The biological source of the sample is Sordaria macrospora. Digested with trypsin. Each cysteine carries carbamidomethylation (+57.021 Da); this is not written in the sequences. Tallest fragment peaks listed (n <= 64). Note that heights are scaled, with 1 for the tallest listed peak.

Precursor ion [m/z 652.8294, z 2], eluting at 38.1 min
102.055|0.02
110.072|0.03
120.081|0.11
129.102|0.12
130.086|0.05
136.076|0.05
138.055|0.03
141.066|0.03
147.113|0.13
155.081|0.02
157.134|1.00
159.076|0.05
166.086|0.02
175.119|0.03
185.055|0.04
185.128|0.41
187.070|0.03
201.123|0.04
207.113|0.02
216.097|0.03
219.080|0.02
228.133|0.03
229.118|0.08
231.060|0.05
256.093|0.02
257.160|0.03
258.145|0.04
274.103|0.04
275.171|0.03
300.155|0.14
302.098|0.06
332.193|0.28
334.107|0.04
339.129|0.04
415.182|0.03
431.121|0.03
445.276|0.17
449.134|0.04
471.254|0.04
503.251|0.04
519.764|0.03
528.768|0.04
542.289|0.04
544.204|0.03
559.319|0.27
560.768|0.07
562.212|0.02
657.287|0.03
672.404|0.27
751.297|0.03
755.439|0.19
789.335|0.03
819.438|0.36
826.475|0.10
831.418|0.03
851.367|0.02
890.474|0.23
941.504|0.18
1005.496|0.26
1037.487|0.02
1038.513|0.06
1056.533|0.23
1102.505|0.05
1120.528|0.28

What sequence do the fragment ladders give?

Precursor (2+) at m/z 652.8294: neutral mass 1303.644 Da.

y ladder (C-terminus first), start = water + proton (19.018):
y1 147.113: +128.095 = K
y2 275.171: +128.058 = Q
y3 332.193: +57.022 = G
y4 445.276: +113.083 = L/I
y5 559.319: +114.043 = N
y6 672.404: +113.085 = L/I
y7 819.438: +147.034 = M(+15.99)
y8 890.474: +71.036 = A
y9 1005.496: +115.022 = possibly D
y10 1120.528: +115.032 = D
Remaining mass between the last y ion and MH+: 184.12 = a gap, perhaps A + L/I

b ladder, read from the N-terminal end, beginning with a proton (1.007):
b2 185.128: +184.121 = a gap, perhaps A + L/I
b3 300.155: +115.027 = D
b4 415.182: +115.027 = possibly D

The steps fix [184.121 Da]D[115.027 Da]AM[Oxidation]LNLGQK, where a mass stands for residues that they leave open. Mass does not tell L from I, so L stands for either.

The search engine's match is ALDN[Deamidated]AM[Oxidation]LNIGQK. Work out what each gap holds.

184.121 Da is AL, whose residues add up to 184.121.
115.027 Da is N[Deamidated], whose residues add up to 115.027.
Peptide mass: 1303.644 Da (calculated).

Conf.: very strong
Annotation:
- y1-H2O, 129.102
- y1-NH3, 130.086
- y1, 147.113
- a2, 157.134
- N[Deamidated]A-CO internal, 159.076
- b2, 185.128
- N[Deamidated]A internal, 187.070
- LD-CO internal, 201.123
- AM[Oxidation] internal, 219.080
- LN internal, 228.133
- LD internal, 229.118
- DN[Deamidated] internal, 231.060
- y2-H2O, 257.160
- y2-NH3, 258.145
- y2, 275.171
- b3, 300.155
- DN[Deamidated]A internal, 302.098
- y3, 332.193
- N[Deamidated]AM[Oxidation] internal, 334.107
- b4, 415.182
- y4, 445.276
- DN[Deamidated]AM[Oxidation] internal, 449.134
- y9-CH4SO^2, 471.254
- y9^2, 503.251
- y10-CH4SO^2, 528.768
- y5-NH3, 542.289
- y5, 559.319
- y10^2, 560.768
- y6, 672.404
- y7-CH4SO, 755.439
- y7, 819.438
- y8-CH4SO, 826.475
- y8, 890.474
- y9-CH4SO, 941.504
- y9, 1005.496
- y10-CH4SO, 1056.533
- y10, 1120.528